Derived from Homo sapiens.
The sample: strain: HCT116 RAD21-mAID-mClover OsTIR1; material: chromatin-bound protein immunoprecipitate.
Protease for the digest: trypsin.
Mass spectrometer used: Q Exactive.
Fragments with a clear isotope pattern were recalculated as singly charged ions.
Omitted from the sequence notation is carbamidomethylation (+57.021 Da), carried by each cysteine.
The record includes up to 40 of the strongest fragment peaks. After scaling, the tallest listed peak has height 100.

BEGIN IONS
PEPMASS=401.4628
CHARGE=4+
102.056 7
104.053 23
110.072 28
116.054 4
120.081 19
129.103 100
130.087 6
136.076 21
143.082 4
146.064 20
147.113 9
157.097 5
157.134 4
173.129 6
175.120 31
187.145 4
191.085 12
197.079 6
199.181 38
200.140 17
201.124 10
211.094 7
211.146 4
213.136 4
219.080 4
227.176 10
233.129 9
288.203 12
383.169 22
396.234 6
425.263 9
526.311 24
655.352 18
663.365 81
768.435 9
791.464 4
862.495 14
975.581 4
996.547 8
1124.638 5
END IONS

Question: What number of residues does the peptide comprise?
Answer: A total of 13 residues.

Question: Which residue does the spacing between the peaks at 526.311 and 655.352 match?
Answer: The gap is 129.041, which matches glutamate (E), residue mass 129.043.

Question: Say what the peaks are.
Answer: 175.120 [y1], 288.203 [y2], 425.263 [y3], 213.136 [y3++], 526.311 [y4], 655.352 [y5], 768.435 [y6], 996.547 [y8], 1124.638 [y9], 219.080 [b2], 191.085 [a2], 102.056 [E immonium], 104.053 [M immonium], 110.072 [H immonium], 136.076 [Y immonium]

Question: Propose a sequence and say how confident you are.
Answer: {"MSPYKDILETHLR": 0.99}

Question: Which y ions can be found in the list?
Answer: y1, y2, y3, y4, y5, y6, y8 and y9.

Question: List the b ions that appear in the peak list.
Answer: b2.

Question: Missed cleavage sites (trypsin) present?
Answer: 1, located after K5.

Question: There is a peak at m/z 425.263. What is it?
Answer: m/z 425.263 represents y3, namely the last 3 residues (HLR), charge 1+.